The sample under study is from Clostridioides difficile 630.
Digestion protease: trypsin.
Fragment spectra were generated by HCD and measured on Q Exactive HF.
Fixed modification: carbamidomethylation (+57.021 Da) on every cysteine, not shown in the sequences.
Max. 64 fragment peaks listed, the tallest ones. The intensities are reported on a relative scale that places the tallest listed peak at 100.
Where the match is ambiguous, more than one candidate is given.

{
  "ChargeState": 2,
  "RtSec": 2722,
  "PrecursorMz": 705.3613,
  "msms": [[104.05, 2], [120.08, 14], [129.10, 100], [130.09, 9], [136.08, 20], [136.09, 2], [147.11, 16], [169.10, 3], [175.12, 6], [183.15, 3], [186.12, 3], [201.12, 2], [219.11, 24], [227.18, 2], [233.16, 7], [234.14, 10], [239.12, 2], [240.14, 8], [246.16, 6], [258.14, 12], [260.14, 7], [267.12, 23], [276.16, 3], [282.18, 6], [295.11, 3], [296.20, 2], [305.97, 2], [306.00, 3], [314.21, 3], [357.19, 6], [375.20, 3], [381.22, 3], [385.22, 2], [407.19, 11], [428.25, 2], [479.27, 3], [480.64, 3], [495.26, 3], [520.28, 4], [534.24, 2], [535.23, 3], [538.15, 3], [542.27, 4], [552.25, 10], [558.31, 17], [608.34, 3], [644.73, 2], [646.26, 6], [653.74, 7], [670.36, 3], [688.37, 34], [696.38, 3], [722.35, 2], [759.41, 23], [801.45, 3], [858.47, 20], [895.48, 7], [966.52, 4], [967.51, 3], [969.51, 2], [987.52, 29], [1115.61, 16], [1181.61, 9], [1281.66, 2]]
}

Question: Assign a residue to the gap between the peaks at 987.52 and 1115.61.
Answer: A residue mass of 128.09, that of lysine (K), matches the observed gap of 128.09.

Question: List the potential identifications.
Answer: YMKEVAPALMEK
Match probability: 99%

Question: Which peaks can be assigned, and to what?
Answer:
  129.10 y1-18
  688.37 y6
  987.52 y9
  759.41 y7
  267.12 a2
  858.47 y8
  136.08 Y immonium
  558.31 y10(2+)
  147.11 y1
  1115.61 y10
  258.14 y2-18
  407.19 y3
  552.25 b4
  130.09 y1-17
  240.14 internal APA
  260.14 internal MK
  282.18 internal PAL
  520.28 y4
  542.27 internal PALME
  169.10 internal AP
  276.16 y2
  670.36 y6-18
  535.23 b4-17
  295.11 b2
  969.51 y9-18
  534.24 b4-18
  722.35 b6
  104.05 M immonium
  428.25 internal KEVA

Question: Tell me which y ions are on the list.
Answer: y1, y2, y3, y4, y6, y7, y8, y9 and y10.

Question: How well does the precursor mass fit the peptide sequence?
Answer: That is an error of -1.0 ppm, since the calculated m/z is 705.3620.

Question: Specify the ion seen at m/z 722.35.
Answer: The annotation at m/z 722.35 is b6, which stands for the first 6 residues (YMKEVA), charge 1+.

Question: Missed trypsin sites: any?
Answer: 1; cleavage was missed after K3.